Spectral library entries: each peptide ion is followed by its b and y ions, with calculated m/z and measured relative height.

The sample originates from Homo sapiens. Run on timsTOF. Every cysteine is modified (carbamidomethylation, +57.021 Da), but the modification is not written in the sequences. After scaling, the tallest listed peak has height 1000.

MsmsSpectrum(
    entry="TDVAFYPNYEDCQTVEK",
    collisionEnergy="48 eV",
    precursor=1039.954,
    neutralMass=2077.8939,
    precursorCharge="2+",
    peak_list=[(316.150, 1000, "b_3"), (387.187, 524, "b_4"), (476.271, 411, "y_4"), (534.256, 677, "b_5"), (697.319, 508, "b_6"), (879.388, 516, "y_7"), (1008.430, 306, "y_8"), (1171.494, 379, "y_9"), (1200.521, 419, "b_10"), (1382.589, 411, "y_11"), (1545.653, 161, "y_12")]
)

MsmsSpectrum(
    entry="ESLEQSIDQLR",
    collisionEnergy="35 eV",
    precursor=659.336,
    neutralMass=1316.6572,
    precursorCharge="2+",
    peak_list=[(217.082, 956, "b_2"), (288.203, 589, "y_2"), (416.262, 711, "y_3"), (531.289, 1000, "y_4"), (644.373, 911, "y_5"), (731.405, 244, "y_6"), (988.506, 256, "y_8"), (1101.590, 989, "y_9")]
)

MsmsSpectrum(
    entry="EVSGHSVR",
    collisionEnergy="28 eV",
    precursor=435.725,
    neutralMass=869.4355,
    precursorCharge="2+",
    peak_list=[(274.187, 75, "y_2"), (361.219, 575, "y_3"), (498.278, 1000, "y_4"), (555.300, 917, "y_5"), (597.263, 575, "b_6"), (642.332, 383, "y_6"), (741.400, 83, "y_7")]
)

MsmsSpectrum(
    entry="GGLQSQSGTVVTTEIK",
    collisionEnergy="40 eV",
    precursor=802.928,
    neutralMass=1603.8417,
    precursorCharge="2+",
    peak_list=[(260.197, 669, "y_2"), (356.193, 1000, "b_4"), (443.225, 415, "b_5"), (490.287, 381, "y_4"), (571.283, 322, "b_6"), (591.335, 466, "y_5"), (658.315, 534, "b_7"), (690.403, 390, "y_6"), (715.337, 525, "b_8"), (789.472, 339, "y_7"), (816.385, 373, "b_9"), (915.453, 483, "b_10"), (947.541, 76, "y_9"), (1014.521, 365, "b_11"), (1034.573, 458, "y_10"), (1162.631, 246, "y_11"), (1249.663, 305, "y_12")]
)

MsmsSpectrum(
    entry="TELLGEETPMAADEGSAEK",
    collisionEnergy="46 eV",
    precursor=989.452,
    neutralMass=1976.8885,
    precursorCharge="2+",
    peak_list=[(344.182, 363, "b_3"), (434.225, 1000, "y_4"), (457.266, 275, "b_4"), (514.287, 288, "b_5"), (620.289, 125, "y_6"), (643.330, 462, "b_6"), (735.316, 775, "y_7"), (772.372, 975, "b_7"), (806.353, 663, "y_8"), (873.420, 663, "b_8"), (877.390, 750, "y_9"), (1105.483, 763, "y_11"), (1206.531, 363, "y_12"), (1521.637, 600, "y_15"), (1544.678, 737, "b_15")]
)